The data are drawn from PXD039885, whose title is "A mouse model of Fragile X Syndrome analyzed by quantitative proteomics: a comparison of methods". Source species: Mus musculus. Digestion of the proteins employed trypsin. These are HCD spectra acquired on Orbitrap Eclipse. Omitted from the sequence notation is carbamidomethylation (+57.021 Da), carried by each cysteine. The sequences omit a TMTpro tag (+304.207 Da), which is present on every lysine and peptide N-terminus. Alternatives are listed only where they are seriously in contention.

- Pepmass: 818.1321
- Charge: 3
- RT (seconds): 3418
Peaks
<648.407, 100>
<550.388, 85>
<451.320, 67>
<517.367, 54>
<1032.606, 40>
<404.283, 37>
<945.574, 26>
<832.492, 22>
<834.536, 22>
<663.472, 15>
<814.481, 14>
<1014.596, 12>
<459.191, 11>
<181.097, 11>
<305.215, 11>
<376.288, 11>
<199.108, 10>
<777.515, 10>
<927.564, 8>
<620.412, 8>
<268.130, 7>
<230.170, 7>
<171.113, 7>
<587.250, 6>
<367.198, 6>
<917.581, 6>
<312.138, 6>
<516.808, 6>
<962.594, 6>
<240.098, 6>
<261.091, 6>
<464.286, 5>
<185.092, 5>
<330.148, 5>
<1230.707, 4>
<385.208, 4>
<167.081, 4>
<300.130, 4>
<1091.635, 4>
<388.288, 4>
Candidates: {"VLMPSLSPTMEQGNIVK": "99%"}
PTMs: only the fixed ones | Formula: C96[13C]14H188N22[15N]4O31S2 | Precursor mass error: +0.7 ppm | Intensity explained: 94% | Bond coverage: 14 of 16 | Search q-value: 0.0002 | Precursor neutral mass: 2451.374 Da
Interpreted peaks: PS-18 internal (167.08), PT-28 internal (171.11), PT-18 internal (181.10), PS internal (185.09), PT internal (199.11), ME internal (261.09), QGN internal (300.13), tag ion (305.22), PTM-18 internal (312.14), PTM internal (330.15), a1 (376.29), PSLS internal (385.21), b1 (404.28), y1 (451.32), PTME internal (459.19), b2 (517.37), y2 (550.39), PTMEQ internal (587.25), a3 (620.41), b3 (648.41), y3 (663.47), y4 (777.52), b5-18 (814.48), b5 (832.49), y5 (834.54), a6 (917.58), b6-18 (927.56), b6 (945.57), y6 (962.59), b7-18 (1014.60), b7 (1032.61), y7 (1091.64), b9 (1230.71)